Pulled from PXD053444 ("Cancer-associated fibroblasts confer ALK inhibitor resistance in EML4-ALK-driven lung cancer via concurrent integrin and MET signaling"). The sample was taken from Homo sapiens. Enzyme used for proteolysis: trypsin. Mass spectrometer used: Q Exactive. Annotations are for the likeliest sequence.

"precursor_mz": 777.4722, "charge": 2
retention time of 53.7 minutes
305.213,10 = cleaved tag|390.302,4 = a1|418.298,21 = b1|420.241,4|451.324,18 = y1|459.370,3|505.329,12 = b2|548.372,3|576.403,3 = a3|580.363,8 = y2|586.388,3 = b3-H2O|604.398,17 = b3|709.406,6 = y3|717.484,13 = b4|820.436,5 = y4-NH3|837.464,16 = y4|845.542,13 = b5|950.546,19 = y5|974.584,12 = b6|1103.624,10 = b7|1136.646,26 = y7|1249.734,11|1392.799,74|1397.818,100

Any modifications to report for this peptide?
Yes, namely a TMTpro tag on the N-terminus and a TMTpro tag on K8.

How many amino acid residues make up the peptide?
8 residues.

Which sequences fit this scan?
(+304.21)-LSVLQEEK(+304.21)
Chance of being right: 0.85
Lower-ranked matches: (+304.21)-ISVLQEEK(+304.21) (confidence 0.15)
Mass alone cannot separate the I and L versions.

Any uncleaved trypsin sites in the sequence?
None.

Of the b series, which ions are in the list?
b1, b2, b3, b4, b5, b6 and b7.

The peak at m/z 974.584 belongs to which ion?
Peak m/z 974.584 -> b6: the first 6 residues (LSVLQE), charge 1+.

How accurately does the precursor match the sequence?
Theory gives m/z 777.4734; the error is then -1.5 ppm.